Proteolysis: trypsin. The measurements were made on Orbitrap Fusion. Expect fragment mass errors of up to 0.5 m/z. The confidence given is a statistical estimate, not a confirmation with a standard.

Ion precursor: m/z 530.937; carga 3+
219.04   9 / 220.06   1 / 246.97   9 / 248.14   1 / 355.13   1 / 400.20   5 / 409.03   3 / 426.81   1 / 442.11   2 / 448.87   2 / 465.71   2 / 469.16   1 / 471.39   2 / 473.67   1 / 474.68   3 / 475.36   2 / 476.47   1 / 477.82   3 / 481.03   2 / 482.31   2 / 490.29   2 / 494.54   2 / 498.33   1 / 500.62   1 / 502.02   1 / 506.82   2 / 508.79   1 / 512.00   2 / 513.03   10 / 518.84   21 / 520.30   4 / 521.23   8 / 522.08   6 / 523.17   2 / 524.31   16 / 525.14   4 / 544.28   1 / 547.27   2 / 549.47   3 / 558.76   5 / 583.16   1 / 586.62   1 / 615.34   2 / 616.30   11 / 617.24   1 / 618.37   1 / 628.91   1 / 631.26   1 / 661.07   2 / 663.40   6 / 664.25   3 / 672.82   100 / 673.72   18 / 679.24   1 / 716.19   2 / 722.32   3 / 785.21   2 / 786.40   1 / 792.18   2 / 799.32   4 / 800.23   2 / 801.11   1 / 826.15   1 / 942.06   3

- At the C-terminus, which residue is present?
  Lysine, symbol K.

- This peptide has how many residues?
  14 amino acid residues.

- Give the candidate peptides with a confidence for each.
  FVLDGEMPSFLHAK - 99%

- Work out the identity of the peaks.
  {"799.32": "y7", "400.20": "y7^2", "558.76": "y10^2", "616.30": "y11^2", "672.82": "y12^2", "722.32": "y13^2", "246.97": "b2", "475.36": "b4", "521.23": "y9-18^2", "219.04": "a2", "800.23": "y7 isotope"}

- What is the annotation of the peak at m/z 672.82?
  At m/z 672.82: y12^2, corresponding to the last 12 residues (LDGEMPSFLHAK), charge 2+.